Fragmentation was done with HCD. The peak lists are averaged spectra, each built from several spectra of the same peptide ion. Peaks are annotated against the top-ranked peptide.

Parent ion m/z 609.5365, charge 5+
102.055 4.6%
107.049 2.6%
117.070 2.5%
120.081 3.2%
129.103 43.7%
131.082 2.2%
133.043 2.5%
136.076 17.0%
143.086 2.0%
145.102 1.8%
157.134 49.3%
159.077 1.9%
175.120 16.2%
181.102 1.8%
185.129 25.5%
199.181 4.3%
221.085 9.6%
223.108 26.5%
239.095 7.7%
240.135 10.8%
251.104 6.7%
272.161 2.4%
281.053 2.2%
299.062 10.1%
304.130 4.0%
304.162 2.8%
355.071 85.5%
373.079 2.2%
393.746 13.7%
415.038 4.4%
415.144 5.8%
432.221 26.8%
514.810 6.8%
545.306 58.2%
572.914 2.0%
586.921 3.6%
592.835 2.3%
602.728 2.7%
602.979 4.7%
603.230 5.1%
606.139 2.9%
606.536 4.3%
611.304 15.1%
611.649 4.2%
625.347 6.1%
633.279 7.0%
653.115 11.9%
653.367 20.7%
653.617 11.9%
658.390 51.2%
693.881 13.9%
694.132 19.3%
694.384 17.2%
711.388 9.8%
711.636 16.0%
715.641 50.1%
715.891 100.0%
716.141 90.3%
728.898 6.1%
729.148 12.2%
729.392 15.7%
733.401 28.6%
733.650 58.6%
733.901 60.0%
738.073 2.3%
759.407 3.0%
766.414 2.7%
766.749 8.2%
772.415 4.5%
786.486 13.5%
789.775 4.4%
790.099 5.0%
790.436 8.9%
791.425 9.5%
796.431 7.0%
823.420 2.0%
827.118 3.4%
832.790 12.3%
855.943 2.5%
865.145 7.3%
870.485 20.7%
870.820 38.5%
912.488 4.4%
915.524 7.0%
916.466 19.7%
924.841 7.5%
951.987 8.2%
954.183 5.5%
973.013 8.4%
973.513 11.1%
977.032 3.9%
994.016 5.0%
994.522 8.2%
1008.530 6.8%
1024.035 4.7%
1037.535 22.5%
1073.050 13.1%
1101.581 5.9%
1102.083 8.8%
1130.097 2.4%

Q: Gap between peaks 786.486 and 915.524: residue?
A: The interval measures 129.038 and matches glutamate (E), residue mass 129.043.

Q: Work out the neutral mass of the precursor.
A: Result 3042.646 Da; calc: (m/z − 1.00728) × 5.

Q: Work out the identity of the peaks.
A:
175.12: y1
304.16: y2
432.22: y3
545.31: y4
658.39: y5
786.49: y6
393.75: y6++
915.52: y7
514.81: y8++
789.78: y19+++
832.79: y20+++
870.49: y21+++
924.84: y22+++
586.92: y24^5
185.13: b2
272.16: b3
1008.53: b17++
157.13: a2
102.06: imm(E)
136.08: imm(Y)
790.10: y19+++ M+1
790.44: y19+++ M+2
870.82: y21+++ M+1

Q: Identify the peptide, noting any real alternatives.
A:
1. LASYLEKVRQLERDNAELEKLIQER: confident, 99%